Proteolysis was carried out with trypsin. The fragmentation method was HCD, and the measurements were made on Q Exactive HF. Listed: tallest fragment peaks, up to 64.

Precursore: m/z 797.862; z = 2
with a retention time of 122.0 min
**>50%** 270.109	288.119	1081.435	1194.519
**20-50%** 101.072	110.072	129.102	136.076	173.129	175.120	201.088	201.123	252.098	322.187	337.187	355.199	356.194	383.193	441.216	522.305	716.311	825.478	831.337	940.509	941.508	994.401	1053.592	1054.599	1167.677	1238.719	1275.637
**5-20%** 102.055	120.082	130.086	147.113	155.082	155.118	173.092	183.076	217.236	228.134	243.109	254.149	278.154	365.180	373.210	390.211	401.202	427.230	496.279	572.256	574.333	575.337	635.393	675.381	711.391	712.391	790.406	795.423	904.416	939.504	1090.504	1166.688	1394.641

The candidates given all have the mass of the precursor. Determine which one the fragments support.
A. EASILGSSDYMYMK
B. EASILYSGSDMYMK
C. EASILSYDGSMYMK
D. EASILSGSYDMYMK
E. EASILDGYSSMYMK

C.

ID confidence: 99%
Explained peaks: 102.06 -> a1; 129.10 -> y1-H2O; 130.09 -> y1-NH3; 136.08 -> Y immonium; 147.11 -> y1; 173.09 -> a2; 173.13 -> int SI-CO; 183.08 -> b2-H2O; 201.09 -> b2; 201.12 -> int SI; 270.11 -> b3-H2O; 278.15 -> y2; 288.12 -> b3; 373.21 -> a4; 383.19 -> b4-H2O; 401.20 -> b4; 441.22 -> y3; 496.28 -> b5-H2O; 572.26 -> y4; 716.31 -> y6; 831.34 -> y7; 994.40 -> y8; 1081.44 -> y9; 1194.52 -> y10; 1394.64 -> y12
Another precursor seems to contribute: LNQALLDLHALGSAR, charge 2, m/z 796.45; its peaks: 175.12 -> y1; 228.13 -> b2; 356.19 -> b3; 390.21 -> y4; 427.23 -> b4; 574.33 -> y6; 711.39 -> y7; 939.50 -> y9